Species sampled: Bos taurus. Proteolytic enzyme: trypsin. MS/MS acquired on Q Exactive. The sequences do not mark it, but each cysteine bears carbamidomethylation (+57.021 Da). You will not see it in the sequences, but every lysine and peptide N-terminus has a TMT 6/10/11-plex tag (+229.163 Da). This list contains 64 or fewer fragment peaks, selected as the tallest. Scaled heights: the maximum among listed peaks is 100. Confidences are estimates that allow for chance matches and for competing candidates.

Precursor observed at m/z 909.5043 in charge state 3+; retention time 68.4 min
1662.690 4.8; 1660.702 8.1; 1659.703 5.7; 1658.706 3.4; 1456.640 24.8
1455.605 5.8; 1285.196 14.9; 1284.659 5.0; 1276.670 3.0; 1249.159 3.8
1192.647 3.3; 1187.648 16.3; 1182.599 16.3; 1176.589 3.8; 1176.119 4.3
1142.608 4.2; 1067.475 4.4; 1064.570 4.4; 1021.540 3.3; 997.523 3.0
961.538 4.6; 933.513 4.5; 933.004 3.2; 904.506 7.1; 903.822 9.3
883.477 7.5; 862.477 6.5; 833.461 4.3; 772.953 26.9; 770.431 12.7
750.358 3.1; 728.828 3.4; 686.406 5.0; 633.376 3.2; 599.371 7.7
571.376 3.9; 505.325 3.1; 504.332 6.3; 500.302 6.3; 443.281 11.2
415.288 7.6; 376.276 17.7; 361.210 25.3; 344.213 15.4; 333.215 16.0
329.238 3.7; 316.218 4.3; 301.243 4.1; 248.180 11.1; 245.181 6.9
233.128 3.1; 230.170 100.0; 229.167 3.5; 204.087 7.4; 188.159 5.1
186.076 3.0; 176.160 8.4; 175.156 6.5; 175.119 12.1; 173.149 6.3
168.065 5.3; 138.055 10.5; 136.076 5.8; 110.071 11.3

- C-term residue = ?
  K (lysine).

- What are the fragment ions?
  - y1 +K, 376.276
- y2 +Q, 504.332
- y3 +E, 633.376
- y5 +TQ, 862.477
- y6 +V, 961.538
- y8 +PE, 1187.648
- y9 2+ +K, 772.953
- y14 2+, 1064.570
- y16 2+ +GV, 1142.608
- b1 +N, 344.213
- b2 +V, 443.281
- b3 +G, 500.302
- b4 +V, 599.371
- b5 +S, 686.406
- b6 +F, 833.461
- b9 +YAD, 1182.599
- b10 2+ +K, 770.431
- b12 2+ +PE, 883.477
- b13 2+ +V, 933.004
- b17 2+, 1176.119
- a1, 316.218
- a2, 415.288
- a4, 571.376
- precursor-NH3 3+, 903.822
- imm Y, 136.076
- intact tag, 230.170
- b13 2+ isotope, 933.513

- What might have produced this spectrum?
  NVGVSFYADKPEVTQEQK
Match probability: 99%

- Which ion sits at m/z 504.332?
  Identity of m/z 504.332: y2 - the last 2 residues (QK), charge 1+.